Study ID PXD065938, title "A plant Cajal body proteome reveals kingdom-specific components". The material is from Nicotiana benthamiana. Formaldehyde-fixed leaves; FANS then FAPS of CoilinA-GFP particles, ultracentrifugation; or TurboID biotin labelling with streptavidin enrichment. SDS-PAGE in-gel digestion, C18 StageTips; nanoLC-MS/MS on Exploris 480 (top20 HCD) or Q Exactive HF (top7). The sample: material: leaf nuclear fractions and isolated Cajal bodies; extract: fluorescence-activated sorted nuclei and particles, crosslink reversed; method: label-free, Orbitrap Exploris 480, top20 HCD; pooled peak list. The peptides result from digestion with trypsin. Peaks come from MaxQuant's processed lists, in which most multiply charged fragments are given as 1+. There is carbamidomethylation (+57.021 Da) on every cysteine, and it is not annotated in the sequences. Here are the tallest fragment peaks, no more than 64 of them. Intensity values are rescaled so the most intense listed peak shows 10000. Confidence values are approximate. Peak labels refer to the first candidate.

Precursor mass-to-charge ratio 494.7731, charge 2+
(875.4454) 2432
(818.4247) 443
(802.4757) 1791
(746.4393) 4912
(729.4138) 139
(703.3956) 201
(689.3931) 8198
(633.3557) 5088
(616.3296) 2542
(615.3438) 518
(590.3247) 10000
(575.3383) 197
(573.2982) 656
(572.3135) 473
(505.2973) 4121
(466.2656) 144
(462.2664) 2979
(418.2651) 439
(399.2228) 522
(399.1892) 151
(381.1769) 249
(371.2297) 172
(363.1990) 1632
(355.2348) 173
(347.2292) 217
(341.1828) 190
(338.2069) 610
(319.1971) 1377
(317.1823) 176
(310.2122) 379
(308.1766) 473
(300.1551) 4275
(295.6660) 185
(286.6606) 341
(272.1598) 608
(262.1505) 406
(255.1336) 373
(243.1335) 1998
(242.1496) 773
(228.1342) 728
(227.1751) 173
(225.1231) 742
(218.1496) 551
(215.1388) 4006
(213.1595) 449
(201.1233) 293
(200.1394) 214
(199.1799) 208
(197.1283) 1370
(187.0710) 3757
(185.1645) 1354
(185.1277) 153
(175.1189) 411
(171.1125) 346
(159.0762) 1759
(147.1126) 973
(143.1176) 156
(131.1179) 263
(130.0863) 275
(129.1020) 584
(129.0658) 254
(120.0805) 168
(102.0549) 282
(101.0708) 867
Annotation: 101.07 (immonium Q) | 159.08 (a2) | 175.12 (y1) | 185.13 (internal AL) | 185.16 (internal LV-28) | 187.07 (b2) | 200.14 (internal VQ-28) | 201.12 (internal VT) | 213.16 (internal LV) | 228.13 (internal VQ) | 262.15 (y2) | 272.16 (a3) | 286.66 (y5-18^2) | 295.67 (y5^2) | 300.16 (b3) | 363.20 (y3) | 371.23 (a4) | 399.22 (b4) | 462.27 (y4) | 572.31 (y5-18) | 573.30 (y5-17) | 590.32 (y5) | 689.39 (y6) | 802.48 (y7)
Rank 1: DALVQVTSR (almost certain)
Mods: none
Elemental formula: C41H73N13O15
Bond coverage: 7 of 8
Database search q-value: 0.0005
Precursor neutral mass: 987.532 Da
Order not shown by the fragments: D1-A2